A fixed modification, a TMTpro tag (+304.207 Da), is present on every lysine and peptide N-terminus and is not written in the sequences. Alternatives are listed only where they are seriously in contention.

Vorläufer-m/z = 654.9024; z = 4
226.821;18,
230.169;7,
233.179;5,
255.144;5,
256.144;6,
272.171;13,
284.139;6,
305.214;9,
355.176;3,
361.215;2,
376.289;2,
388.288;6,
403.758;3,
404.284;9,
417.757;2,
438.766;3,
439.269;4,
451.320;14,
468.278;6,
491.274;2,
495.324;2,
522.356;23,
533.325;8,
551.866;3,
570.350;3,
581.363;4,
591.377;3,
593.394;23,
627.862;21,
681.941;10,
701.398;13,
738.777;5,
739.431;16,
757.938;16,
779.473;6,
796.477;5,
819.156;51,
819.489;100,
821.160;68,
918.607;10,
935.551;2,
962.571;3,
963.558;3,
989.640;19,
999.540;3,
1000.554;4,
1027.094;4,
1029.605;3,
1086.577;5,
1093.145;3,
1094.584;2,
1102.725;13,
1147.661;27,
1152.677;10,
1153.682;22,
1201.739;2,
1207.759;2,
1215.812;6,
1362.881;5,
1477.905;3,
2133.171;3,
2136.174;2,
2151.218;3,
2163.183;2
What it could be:
1. VESSKDFLIATLKPR (confidence 99%)
Intensity explained: 25% | Stretches of unproven order: S3-K5, T11-K13, P14-R15
Matched peaks: 255.144 y2-17, 272.171 y2, 305.214 cleaved tag, 376.289 a1, 404.284 b1, 495.324 y6^2+, 533.325 b2, 551.866 y7^2+, 570.350 b5^2+, 627.862 b6^2+, 681.941 y9^2+, 701.398 b7^2+, 757.938 b8^2+, 918.607 y5, 989.640 y6, 1102.725 y7, 1215.812 y8, 1362.881 y9, 1477.905 y10
Likely co-fragmented peptide: YLGTIM[+15.9949]SPWAAK [z=3] - 451.320 y1, 522.356 y2, 581.363 b2, 593.394 y3, 739.431 b4, 779.473 y4, 963.558 y6, 1086.577 b7

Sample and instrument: Digestion: trypsin. Analysis was carried out on Orbitrap Fusion Lumos.